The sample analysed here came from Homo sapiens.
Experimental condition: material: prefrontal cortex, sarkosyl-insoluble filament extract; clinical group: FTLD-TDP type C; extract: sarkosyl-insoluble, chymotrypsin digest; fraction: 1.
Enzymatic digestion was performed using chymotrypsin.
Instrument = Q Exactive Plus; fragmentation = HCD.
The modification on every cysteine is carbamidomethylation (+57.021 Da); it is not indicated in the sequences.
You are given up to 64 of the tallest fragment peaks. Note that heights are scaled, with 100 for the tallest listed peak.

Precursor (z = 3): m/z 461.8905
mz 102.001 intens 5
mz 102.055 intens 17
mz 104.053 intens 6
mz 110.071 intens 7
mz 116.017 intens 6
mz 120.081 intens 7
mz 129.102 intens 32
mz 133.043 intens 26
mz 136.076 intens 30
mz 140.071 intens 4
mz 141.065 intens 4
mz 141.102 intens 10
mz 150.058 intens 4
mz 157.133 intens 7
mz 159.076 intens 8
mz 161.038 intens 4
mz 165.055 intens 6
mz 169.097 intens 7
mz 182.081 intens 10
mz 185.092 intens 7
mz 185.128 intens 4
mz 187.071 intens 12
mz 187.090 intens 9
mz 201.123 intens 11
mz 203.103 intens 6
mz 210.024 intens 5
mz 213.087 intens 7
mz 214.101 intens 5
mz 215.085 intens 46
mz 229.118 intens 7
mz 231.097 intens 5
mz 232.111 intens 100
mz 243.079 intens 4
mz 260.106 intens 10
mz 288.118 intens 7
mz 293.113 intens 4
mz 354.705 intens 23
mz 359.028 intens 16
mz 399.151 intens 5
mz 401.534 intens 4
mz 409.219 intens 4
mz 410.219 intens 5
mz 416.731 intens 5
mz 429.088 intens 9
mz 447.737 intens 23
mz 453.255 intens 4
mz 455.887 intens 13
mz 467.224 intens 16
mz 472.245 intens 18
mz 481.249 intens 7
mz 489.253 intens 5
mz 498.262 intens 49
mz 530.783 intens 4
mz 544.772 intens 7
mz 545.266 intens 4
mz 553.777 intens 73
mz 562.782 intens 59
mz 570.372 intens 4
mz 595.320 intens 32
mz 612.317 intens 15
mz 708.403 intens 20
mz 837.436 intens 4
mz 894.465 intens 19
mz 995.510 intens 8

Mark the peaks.
182.081: y1 +Y | 467.224: y3 +RE | 595.320: y4 +K | 708.403: y5 +I | 354.705: y5(2+) | 894.465: y7 +GE | 447.737: y7(2+) | 995.510: y8 +T | 498.262: y8(2+) | 562.782: y9(2+) +E | 612.317: y10(2+) +V | 260.106: b2 +CV | 293.113: y2-H2O | 410.219: y6-H2O(2+) | 489.253: y8-H2O(2+) | 553.777: y9-H2O(2+) | 133.043: a1 | 232.111: a2 | 455.887: p-H2O(3+) | 141.065: int(TG-H2O) | 159.076: int(TG) | 187.071: int(GE) | 201.123: int(VE-CO) | 203.103: int(ET-CO) | 213.087: int(ET-H2O) | 229.118: int(VE) | 231.097: int(ET) | 288.118: int(ETG) | 102.055: immonium E | 136.076: immonium Y

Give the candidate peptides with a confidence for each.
{"CVETGEIKREY": "99%"}

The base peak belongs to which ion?
Ion: a2. m/z: 232.111. Corresponds to the first 2 residues (CV), charge 1+, minus CO.